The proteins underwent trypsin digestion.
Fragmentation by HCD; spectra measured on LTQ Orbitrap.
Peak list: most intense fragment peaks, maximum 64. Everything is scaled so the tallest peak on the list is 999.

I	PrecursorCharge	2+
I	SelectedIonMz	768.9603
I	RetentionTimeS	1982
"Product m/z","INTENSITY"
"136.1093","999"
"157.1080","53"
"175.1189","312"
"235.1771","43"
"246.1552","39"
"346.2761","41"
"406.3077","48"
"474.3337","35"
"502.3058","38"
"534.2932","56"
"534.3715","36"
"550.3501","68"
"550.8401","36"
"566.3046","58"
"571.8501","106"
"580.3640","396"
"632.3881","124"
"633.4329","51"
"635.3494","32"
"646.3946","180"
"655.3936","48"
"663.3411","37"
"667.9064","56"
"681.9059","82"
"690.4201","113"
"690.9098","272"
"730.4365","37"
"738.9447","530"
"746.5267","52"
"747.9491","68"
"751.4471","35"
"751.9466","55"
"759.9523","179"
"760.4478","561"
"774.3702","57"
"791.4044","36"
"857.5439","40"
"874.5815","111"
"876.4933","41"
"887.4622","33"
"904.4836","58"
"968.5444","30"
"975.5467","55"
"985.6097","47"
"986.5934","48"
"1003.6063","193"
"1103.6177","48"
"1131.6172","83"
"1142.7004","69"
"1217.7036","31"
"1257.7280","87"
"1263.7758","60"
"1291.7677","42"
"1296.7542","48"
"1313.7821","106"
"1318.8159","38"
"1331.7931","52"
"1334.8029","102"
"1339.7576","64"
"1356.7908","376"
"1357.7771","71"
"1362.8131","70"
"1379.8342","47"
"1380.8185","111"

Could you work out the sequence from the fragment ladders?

Neutral mass 1535.906 Da (precursor m/z 768.9603, 2+).

y ions in order from the C-terminus, measured from water plus a proton (19.018):
y1 175.1189: +156.1011 = R
y2 246.1552: +71.0363 = A
y3 406.3077: +160.1525 = K(+32.06)
y4 534.3715: +128.0638 = Q
y5 633.4329: +99.0614 = V
y6 746.5267: +113.0938 = L/I
y7 874.5815: +128.0548 = Q
y8 1003.6063: +129.0248 = E
MH+ exceeds the last y ion by 533.31, corresponding to a stretch of undetermined residues

Starting from a proton (1.007), the b series reads from the N-terminus:
b? 534.2932: +533.2859 = a stretch of undetermined residues
b? 663.3411: +129.0479 = E
b? 791.4044: +128.0633 = Q
b? 904.4836: +113.0792 = L/I
b? 1131.6172: +227.1336 = a gap, perhaps A + R, or L/I + N, or Q + V
b? 1291.7677: +160.1505 = K(+32.06)
b? 1362.8131: +71.0454 = A
Beyond the last b ion, up to the whole peptide (MH+, less water): 156.09 = R

That gives [gap 533.2859]EQLVQK(me2+4)AR; these steps do not settle the rest. L = Leu or Ile.

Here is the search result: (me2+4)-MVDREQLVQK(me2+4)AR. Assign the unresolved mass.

(me2+4)-MVDR accounts for the 533.2859 gap (calc. 533.293).
The peptide's calculated mass is 1535.906 Da.

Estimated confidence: very likely
Annotated peaks:
- a1, 136.1093
- y1-H2O, 157.1080
- y1, 175.1189
- a2, 235.1771
- y2, 246.1552
- y3, 406.3077
- y8^2, 502.3058
- b4, 534.2932
- y4, 534.3715
- b9^2, 566.3046
- y9-NH3^2, 571.8501
- y9^2, 580.3640
- y5, 633.4329
- a5, 635.3494
- b10^2, 646.3946
- b5, 663.3411
- b11^2, 681.9059
- y6, 746.5267
- prec-H2O^2, 759.9523
- prec-NH3^2, 760.4478
- b6-NH3, 774.3702
- b6, 791.4044
- y7-NH3, 857.5439
- y7, 874.5815
- a7, 876.4933
- b7-NH3, 887.4622
- b7, 904.4836
- y8-H2O, 985.6097
- y8-NH3, 986.5934
- y8, 1003.6063
- a9, 1103.6177
- b9, 1131.6172
- y9-NH3, 1142.7004
- y10-NH3, 1257.7280
- a10, 1263.7758
- b10, 1291.7677
- a11, 1334.8029
- y11-NH3, 1356.7908
- b11, 1362.8131